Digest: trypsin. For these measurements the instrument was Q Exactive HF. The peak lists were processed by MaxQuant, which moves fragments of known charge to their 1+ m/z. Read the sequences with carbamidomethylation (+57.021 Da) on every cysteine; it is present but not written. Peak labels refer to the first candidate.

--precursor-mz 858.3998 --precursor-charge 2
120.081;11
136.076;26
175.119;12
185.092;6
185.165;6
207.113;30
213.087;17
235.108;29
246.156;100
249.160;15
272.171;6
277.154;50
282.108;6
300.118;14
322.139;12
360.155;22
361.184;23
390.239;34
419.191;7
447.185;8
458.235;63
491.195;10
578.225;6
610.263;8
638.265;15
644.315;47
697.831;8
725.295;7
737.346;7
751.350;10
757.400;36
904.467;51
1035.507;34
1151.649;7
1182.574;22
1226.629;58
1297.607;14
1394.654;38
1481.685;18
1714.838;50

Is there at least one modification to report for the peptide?
Yes, specifically deamidation on N12.

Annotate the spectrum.
mz,ion
120.08,F immonium
136.08,Y immonium
175.12,y1
185.09,internal SP
207.11,a2
213.09,internal PD
235.11,b2
246.16,y2
282.11,internal SPD-H2O
300.12,internal SPD
322.14,b3
360.16,internal PDF
361.18,y3
419.19,b4
447.19,internal SPDF
458.24,y4
491.20,internal PDFM
638.27,internal PDFMF
644.32,y5
697.83,y11(2+)
751.35,internal PDFMFI
757.40,y6
904.47,y7
1035.51,y8
1182.57,y9
1297.61,y10
1394.65,y11
1481.69,y12

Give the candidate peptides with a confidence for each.
  AYSPDFMFIWPN[Deamidated]AR (0.99)

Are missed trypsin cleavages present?
None were missed.